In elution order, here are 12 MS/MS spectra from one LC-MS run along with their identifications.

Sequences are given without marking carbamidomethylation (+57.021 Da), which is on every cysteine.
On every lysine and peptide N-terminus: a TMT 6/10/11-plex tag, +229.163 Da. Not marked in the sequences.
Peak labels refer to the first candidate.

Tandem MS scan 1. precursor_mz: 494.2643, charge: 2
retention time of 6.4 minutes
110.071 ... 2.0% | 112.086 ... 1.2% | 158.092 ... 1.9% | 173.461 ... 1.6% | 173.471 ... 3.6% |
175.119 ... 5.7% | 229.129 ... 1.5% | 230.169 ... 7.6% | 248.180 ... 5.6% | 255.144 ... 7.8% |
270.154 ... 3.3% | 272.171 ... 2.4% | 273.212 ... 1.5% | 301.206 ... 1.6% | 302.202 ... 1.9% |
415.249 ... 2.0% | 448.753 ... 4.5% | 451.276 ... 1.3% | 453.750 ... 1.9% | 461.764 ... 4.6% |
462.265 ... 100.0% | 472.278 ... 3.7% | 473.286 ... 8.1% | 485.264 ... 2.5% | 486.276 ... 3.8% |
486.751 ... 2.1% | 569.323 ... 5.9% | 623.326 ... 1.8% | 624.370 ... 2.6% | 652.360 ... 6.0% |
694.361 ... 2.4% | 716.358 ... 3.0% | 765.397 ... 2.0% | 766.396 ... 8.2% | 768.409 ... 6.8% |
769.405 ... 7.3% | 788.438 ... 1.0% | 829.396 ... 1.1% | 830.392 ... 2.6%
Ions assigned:
- Imm-R-NH3, 112.09
- y(1)-NH3, 158.09
- y(1), 175.12
- cleaved tag, 230.17
- y(2)-NH3, 255.14
- y(2), 272.17
- a(1), 273.21
- b(1), 301.21
- b(3), 415.25
- prec-CH4SO^2+, 462.27
- prec-H2O^2+, 485.26
- b(5), 569.32
- y(7)-CH4SO, 623.33
- b(6)-CH4SO, 652.36
- b(6), 716.36
Candidate peptides:
1) AGGPGM[Oxidation]PR (very likely, 90%)
Calculated mass: 986.5170 Da; Mass error: -3.0 ppm; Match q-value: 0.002; Species: Chaetomium thermophilum

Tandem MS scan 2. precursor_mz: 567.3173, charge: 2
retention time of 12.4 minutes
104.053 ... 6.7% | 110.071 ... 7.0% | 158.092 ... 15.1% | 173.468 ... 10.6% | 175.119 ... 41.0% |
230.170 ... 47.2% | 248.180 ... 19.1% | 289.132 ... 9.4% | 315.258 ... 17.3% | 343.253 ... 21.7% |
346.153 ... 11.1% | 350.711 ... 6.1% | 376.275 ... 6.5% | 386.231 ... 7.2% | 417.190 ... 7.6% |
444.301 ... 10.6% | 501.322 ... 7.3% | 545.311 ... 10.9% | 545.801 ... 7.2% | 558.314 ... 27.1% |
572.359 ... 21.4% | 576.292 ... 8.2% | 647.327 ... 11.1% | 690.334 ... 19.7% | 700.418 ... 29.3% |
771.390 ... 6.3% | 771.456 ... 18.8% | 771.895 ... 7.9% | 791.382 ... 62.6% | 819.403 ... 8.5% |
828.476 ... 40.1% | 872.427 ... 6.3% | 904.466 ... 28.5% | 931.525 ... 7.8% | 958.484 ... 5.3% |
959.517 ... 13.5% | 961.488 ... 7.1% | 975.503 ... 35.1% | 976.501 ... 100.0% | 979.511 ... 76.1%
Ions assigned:
- Imm-M, 104.05
- y(1)-NH3, 158.09
- y(1), 175.12
- cleaved tag, 230.17
- y(2)-NH3, 289.13
- a(1), 315.26
- b(1), 343.25
- y(3)-NH3, 346.15
- y(4)-NH3, 417.19
- b(2), 444.30
- b(3), 501.32
- prec-H2O^2+, 558.31
- b(4), 572.36
- y(7), 690.33
- b(5), 700.42
- b(6), 771.46
- y(8), 791.38
- b(7), 828.48
- a(8), 931.53
- b(8), 959.52
Candidate peptides:
1) LTGAQAGMR (near certain, 99%)
Calculated mass: 1132.6226 Da; Mass error: -2.2 ppm; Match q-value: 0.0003; Species: Chaetomium thermophilum

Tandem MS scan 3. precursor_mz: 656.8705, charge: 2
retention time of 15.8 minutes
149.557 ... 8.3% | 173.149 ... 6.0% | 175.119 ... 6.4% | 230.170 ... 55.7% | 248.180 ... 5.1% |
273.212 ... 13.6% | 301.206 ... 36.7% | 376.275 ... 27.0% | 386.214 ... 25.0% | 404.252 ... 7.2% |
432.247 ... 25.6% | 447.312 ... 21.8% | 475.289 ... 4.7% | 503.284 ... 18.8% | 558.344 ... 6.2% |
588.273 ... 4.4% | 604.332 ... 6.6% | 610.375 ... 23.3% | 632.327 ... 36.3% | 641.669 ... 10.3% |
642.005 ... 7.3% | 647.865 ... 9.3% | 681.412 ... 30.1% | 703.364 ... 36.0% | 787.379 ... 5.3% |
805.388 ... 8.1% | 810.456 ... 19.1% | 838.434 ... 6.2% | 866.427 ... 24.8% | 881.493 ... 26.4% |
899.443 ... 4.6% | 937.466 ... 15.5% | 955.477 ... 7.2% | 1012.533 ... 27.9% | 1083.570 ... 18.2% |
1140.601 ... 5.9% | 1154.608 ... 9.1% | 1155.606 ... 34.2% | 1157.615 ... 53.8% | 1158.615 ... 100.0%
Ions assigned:
- cleaved tag, 230.17
- a(1), 273.21
- b(1), 301.21
- y(1), 376.28
- a(2), 404.25
- b(2), 432.25
- y(2), 447.31
- a(3), 475.29
- b(3), 503.28
- a(4), 604.33
- y(3), 610.38
- b(4), 632.33
- prec-H2O^2+, 647.87
- y(4), 681.41
- b(5), 703.36
- y(5), 810.46
- a(6), 838.43
- b(6), 866.43
- y(6), 881.49
- b(7), 937.47
- y(7), 1012.53
Candidate peptides:
1) AMAEAYAK (near certain, 99%)
Calculated mass: 1311.7263 Da; Mass error: +0.1 ppm; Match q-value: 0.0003; Species: Chaetomium thermophilum

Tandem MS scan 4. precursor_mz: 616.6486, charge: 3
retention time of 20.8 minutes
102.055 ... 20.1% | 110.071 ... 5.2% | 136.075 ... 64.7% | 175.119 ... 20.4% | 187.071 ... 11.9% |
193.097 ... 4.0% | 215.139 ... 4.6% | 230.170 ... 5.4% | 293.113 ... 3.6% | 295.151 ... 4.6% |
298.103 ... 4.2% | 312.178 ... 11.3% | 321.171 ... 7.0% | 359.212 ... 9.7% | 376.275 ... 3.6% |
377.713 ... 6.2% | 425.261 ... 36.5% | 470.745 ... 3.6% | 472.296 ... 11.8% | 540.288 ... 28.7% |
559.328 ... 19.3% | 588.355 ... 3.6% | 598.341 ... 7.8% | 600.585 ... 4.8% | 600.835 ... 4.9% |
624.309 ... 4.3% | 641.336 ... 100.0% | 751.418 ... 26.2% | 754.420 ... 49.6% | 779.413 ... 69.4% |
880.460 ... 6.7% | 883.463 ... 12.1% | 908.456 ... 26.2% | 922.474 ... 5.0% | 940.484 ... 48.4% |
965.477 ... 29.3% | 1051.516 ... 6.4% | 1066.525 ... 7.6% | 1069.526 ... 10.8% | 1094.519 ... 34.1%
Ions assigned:
- Imm-E, 102.06
- Imm-H, 110.07
- Imm-Y, 136.08
- y(1), 175.12
- int. EG, 187.07
- int. IT, 215.14
- cleaved tag, 230.17
- int. YE, 293.11
- y(2)-NH3, 295.15
- y(2), 312.18
- y(5)^2+, 321.17
- b(1), 359.21
- y(6)^2+, 377.71
- y(3), 425.26
- y(8)^2+, 470.75
- b(2), 472.30
- y(4), 540.29
- b(3), 559.33
- b(4)-H2O, 598.34
- y(5)-NH3, 624.31
- y(5), 641.34
- a(5), 751.42
- y(6), 754.42
- b(5), 779.41
- a(6), 880.46
- y(7), 883.46
- b(6), 908.46
- y(8)-H2O, 922.47
- y(8), 940.48
- b(7), 965.48
- y(9)-H2O, 1051.52
- a(8), 1066.53
- y(9), 1069.53
- b(8), 1094.52
Candidate peptides:
1) ELSGYEGEITDLHR (near certain, 99%)
Calculated mass: 1846.9264 Da; Mass error: -1.3 ppm; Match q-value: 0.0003; Species: Chaetomium thermophilum

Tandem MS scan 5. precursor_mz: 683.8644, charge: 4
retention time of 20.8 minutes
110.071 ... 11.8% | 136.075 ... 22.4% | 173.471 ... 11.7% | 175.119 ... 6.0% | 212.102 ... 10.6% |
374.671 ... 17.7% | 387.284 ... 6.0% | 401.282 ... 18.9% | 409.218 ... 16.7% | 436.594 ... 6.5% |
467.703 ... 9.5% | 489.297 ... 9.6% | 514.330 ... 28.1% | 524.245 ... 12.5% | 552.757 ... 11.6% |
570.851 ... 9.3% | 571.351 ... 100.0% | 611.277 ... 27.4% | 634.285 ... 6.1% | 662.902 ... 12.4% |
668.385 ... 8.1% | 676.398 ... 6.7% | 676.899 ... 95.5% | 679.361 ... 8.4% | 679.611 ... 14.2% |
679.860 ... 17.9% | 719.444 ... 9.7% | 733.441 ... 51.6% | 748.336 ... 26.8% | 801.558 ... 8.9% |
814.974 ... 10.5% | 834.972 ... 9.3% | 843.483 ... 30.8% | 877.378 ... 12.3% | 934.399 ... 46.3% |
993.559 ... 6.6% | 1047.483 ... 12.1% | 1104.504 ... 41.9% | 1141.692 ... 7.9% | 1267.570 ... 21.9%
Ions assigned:
- Imm-H, 110.07
- Imm-Y, 136.08
- y(1), 175.12
- int. NP, 212.10
- y(6)^2+, 374.67
- b(3)^2+, 401.28
- y(3), 409.22
- y(8)^2+, 467.70
- b(5)^2+, 514.33
- y(4), 524.25
- y(10)^2+, 552.76
- b(6)^2+, 571.35
- y(5), 611.28
- y(11)^2+, 634.29
- b(8)-NH3^2+, 668.39
- b(8)^2+, 676.90
- prec-H2O^4+, 679.36
- prec-NH3^4+, 679.61
- prec-NH3^4+ isotope, 679.86
- b(9)^2+, 733.44
- y(6), 748.34
- b(3), 801.56
- b(10)^2+, 814.97
- b(11)-NH3^2+, 834.97
- b(11)^2+, 843.48
- y(7), 877.38
- y(8), 934.40
- y(9), 1047.48
- y(10), 1104.50
- b(6), 1141.69
- y(11), 1267.57
Candidate peptides:
1) TKLPENPNLYGLGEHSDSFR (near certain, 99%)
Calculated mass: 2731.4335 Da; Mass error: -1.8 ppm; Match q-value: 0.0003; Species: Chaetomium thermophilum

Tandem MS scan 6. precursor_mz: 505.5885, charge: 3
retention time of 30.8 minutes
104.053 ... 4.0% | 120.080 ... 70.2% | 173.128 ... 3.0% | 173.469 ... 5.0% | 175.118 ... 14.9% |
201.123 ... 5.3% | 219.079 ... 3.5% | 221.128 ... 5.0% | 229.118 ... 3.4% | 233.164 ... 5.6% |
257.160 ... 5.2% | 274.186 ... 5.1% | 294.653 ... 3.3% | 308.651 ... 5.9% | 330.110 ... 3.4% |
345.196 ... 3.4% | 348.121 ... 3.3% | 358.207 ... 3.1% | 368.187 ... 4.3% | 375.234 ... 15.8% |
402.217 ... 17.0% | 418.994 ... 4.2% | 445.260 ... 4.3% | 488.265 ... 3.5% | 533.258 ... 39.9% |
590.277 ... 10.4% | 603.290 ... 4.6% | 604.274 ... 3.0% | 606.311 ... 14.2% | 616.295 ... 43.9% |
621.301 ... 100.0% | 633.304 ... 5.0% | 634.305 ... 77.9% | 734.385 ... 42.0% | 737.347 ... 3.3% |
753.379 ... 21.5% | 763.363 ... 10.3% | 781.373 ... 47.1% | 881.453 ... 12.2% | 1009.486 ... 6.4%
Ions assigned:
- Imm-M, 104.05
- Imm-F, 120.08
- int. TV-CO, 173.13
- y(1), 175.12
- int. TV, 201.12
- int. LD, 229.12
- y(2)-NH3, 257.16
- y(2), 274.19
- int. DMT-H2O, 330.11
- b(1), 345.20
- int. DMT, 348.12
- y(3)-NH3, 358.21
- y(3), 375.23
- b(2), 402.22
- y(4)-H2O, 488.27
- b(3), 533.26
- y(5)-H2O, 603.29
- y(5)-NH3, 604.27
- a(4), 606.31
- b(4)-H2O, 616.30
- y(5), 621.30
- b(4), 634.31
- y(6), 734.39
- a(5), 753.38
- b(5)-H2O, 763.36
- b(5), 781.37
- y(7), 881.45
- b(7), 1009.49
Candidate peptides:
1) DGMTFLDMTVR (near certain, 99%)
Calculated mass: 1513.7472 Da; Mass error: -2.3 ppm; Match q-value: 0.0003; Species: Chaetomium thermophilum

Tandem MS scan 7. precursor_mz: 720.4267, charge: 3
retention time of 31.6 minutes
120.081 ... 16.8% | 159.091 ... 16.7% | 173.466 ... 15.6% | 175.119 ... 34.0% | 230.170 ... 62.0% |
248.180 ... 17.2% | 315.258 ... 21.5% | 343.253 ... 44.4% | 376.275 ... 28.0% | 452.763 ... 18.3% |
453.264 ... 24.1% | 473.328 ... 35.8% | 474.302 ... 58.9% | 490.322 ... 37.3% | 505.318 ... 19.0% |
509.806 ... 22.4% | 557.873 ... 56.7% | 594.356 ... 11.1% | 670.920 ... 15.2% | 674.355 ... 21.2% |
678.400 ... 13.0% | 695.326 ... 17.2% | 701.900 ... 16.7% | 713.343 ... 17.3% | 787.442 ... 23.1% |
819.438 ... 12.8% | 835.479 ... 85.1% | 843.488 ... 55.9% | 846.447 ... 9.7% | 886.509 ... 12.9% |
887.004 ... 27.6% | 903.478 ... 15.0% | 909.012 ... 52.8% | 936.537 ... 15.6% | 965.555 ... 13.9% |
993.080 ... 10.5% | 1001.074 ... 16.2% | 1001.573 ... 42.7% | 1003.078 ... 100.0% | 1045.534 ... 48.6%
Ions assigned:
- Imm-F, 120.08
- y(1), 175.12
- cleaved tag, 230.17
- a(1), 315.26
- b(1), 343.25
- y(4), 474.30
- b(2), 490.32
- b(6)^2+, 557.87
- b(8)^2+, 670.92
- y(10)^2+, 701.90
- y(7), 819.44
- y(13)^2+, 835.48
- b(11)^2+, 843.49
- b(12)^2+, 887.00
- y(14)^2+, 909.01
- b(13)^2+, 936.54
- b(14)^2+, 993.08
- y(9), 1045.53
Candidate peptides:
1) IFPGIKPEMVDSVLR (near certain, 99%)
Calculated mass: 2158.2590 Da; Mass error: -0.3 ppm; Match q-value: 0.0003; Species: Chaetomium thermophilum

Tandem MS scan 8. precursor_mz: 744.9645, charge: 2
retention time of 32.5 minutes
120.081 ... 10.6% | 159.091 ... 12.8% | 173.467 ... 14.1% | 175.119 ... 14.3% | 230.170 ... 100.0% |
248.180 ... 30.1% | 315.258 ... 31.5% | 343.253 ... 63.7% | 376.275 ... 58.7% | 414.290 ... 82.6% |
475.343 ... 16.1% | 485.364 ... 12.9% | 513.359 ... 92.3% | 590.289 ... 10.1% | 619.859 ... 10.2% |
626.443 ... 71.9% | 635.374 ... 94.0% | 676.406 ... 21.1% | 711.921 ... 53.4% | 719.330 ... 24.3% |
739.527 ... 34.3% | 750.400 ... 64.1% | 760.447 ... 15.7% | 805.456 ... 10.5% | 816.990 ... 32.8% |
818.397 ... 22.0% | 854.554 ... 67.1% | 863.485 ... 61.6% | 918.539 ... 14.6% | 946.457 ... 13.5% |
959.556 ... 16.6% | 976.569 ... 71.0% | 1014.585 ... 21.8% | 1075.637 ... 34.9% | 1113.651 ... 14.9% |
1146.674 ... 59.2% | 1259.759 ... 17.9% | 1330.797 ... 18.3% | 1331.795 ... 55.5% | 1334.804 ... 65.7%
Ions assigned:
- cleaved tag, 230.17
- a(1), 315.26
- b(1), 343.25
- y(1), 376.28
- b(2), 414.29
- y(2), 475.34
- a(3), 485.36
- b(3), 513.36
- b(4), 626.44
- y(3), 635.37
- b(5), 739.53
- y(4), 750.40
- b(6), 854.55
- y(5), 863.49
- y(6), 976.57
- b(7), 1014.59
- y(7), 1075.64
- b(8), 1113.65
- y(8), 1146.67
Candidate peptides:
1) LAVLLDCVK (near certain, 99%)
Calculated mass: 1487.9151 Da; Mass error: -0.4 ppm; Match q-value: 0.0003; Species: Chaetomium thermophilum

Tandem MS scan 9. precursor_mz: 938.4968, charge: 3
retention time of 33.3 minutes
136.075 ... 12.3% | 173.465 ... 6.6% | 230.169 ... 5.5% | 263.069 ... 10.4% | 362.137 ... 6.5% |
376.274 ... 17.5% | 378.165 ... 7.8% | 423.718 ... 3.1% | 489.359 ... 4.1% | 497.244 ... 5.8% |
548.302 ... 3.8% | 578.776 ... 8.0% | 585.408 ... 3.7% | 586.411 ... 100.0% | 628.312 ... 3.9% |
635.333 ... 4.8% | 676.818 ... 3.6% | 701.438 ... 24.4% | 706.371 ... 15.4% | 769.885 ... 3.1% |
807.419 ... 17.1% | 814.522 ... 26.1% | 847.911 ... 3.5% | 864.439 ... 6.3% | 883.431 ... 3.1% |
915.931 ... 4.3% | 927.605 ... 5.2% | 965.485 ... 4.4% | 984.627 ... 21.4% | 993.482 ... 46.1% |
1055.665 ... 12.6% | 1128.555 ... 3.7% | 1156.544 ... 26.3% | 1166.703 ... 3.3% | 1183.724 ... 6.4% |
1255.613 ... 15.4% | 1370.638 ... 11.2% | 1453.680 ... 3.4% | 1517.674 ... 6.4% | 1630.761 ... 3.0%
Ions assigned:
- Imm-Y, 136.08
- cleaved tag, 230.17
- int. DM[Oxidation], 263.07
- int. VDM[Oxidation], 362.14
- y(1), 376.27
- int. YVD, 378.17
- y(2), 489.36
- b(3), 548.30
- y(3), 586.41
- b(4), 635.33
- y(4), 701.44
- b(5), 706.37
- b(6), 807.42
- y(5), 814.52
- b(7), 864.44
- y(6), 927.61
- a(8), 965.49
- y(7), 984.63
- b(8), 993.48
- y(8), 1055.67
- a(9), 1128.56
- b(9), 1156.54
- y(9)-NH3, 1166.70
- y(9), 1183.72
- b(10), 1255.61
- b(11), 1370.64
- b(12)-CH4SO, 1453.68
- b(12), 1517.67
- b(13), 1630.76
Candidate peptides:
1) GFNSATGEYVDM[Oxidation]IQAGILDPLK (near certain, 99%)
Calculated mass: 2812.4723 Da; Mass error: -1.3 ppm; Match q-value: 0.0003; Species: Chaetomium thermophilum

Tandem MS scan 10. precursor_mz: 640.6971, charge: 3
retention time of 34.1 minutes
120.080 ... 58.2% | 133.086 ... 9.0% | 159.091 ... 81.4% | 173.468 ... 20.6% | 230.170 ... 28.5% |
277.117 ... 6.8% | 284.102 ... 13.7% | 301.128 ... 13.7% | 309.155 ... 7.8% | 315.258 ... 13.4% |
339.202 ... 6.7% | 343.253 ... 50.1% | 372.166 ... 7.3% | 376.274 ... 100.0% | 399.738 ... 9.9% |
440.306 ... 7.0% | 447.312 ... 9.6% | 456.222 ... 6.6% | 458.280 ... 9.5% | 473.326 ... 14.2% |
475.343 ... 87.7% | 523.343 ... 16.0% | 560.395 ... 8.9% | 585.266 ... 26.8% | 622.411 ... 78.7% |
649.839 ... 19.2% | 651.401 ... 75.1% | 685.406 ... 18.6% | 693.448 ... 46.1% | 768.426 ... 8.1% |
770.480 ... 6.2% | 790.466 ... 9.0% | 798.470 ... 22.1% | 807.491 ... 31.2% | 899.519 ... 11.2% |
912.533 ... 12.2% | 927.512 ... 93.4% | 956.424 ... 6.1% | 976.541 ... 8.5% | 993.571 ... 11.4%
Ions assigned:
- Imm-F, 120.08
- Imm-W, 159.09
- cleaved tag, 230.17
- int. FE, 277.12
- int. WN, 301.13
- int. PPN, 309.16
- a(1), 315.26
- b(1), 343.25
- int. WNA, 372.17
- y(1), 376.27
- b(2), 440.31
- int. PPNF, 456.22
- y(2), 475.34
- int. PPNFE, 585.27
- y(3), 622.41
- b(4), 651.40
- y(4), 693.45
- a(5), 770.48
- y(5)-NH3, 790.47
- b(5), 798.47
- y(5), 807.49
- a(6), 899.52
- b(6), 927.51
- y(6)-NH3, 976.54
- y(6), 993.57
Candidate peptides:
1) IPPNFEWNAFVK (near certain, 99%)
Calculated mass: 1919.0711 Da; Mass error: -0.8 ppm; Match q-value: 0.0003; Species: Chaetomium thermophilum

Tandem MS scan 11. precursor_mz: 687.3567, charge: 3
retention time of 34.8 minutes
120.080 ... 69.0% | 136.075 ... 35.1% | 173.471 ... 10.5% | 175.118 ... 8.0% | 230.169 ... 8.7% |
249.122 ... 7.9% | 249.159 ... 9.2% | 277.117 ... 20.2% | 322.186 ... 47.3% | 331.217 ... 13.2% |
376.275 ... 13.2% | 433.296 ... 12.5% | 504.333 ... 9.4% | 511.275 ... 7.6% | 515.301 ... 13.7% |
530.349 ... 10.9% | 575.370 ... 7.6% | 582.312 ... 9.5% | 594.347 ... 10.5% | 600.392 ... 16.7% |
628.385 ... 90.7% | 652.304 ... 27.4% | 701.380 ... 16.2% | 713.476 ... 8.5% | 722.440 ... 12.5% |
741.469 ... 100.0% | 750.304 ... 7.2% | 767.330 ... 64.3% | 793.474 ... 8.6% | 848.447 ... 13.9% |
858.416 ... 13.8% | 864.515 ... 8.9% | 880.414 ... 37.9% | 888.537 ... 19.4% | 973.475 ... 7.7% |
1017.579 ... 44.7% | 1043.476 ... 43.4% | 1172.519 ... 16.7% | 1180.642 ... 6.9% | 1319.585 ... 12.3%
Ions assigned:
- Imm-F, 120.08
- Imm-Y, 136.08
- y(1), 175.12
- cleaved tag, 230.17
- int. FE-CO, 249.12
- int. FE, 277.12
- y(2), 322.19
- b(1), 331.22
- b(3), 515.30
- a(4), 600.39
- b(4), 628.39
- y(5), 652.30
- a(5), 713.48
- b(5), 741.47
- b(6), 888.54
- b(7), 1017.58
- b(8), 1180.64
Candidate peptides:
1) TPSLIFEYINNTDFR with an M+1 precursor (very likely, 90%)
Calculated mass: 2058.0625 Da

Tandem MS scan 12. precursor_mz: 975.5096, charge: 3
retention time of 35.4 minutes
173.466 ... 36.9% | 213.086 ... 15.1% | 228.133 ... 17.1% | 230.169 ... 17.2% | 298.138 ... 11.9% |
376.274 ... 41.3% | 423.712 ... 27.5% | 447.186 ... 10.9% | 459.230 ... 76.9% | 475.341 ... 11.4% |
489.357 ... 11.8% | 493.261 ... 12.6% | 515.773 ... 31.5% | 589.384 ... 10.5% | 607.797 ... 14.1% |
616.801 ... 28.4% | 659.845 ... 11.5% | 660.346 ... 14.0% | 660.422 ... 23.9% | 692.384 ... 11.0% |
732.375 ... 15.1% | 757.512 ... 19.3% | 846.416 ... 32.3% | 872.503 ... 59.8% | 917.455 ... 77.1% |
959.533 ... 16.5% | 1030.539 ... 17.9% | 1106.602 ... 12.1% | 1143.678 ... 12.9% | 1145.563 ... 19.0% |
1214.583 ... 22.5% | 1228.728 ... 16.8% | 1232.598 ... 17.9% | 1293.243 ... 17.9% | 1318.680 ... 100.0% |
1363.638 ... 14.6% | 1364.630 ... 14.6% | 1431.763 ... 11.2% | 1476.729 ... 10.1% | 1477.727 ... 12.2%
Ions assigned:
- int. PD, 213.09
- int. LN, 228.13
- cleaved tag, 230.17
- y(1), 376.27
- int. LDSM, 447.19
- y(2), 475.34
- y(3), 589.38
- y(10)^2+, 659.85
- y(10)^2+ isotope, 660.35
- y(4), 660.42
- b(4)-NH3, 732.38
- b(5)-NH3, 846.42
- y(6), 872.50
- b(6)-NH3, 917.46
- y(7), 959.53
- b(7)-NH3, 1030.54
- y(8), 1106.60
- b(8)-NH3, 1145.56
- b(9)-NH3, 1232.60
- y(10), 1318.68
- b(10)-NH3, 1363.64
- b(10)-NH3 isotope, 1364.63
- y(11), 1431.76
- b(11)-NH3, 1476.73
- b(11)-NH3 isotope, 1477.73
Candidate peptides:
1) QDYLNALDSMIIPDFSPDANVK (very likely, 90%)
Calculated mass: 2923.5043 Da; Mass error: +0.9 ppm; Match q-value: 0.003; Species: Chaetomium thermophilum

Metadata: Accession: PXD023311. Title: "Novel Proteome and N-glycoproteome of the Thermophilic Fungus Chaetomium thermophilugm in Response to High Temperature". The sample comes from Thermochaetoides thermophila. The sample: strain: CGMCC 3.17990; material: mycelium; medium: CCM medium; time: 3 days growth; temperature: 30, 50 and 55 °C mixed in one TMT set; fraction: 4. Cleavage enzyme: trypsin. Mass spectrometer Q Exactive Plus, fragmentation HCD.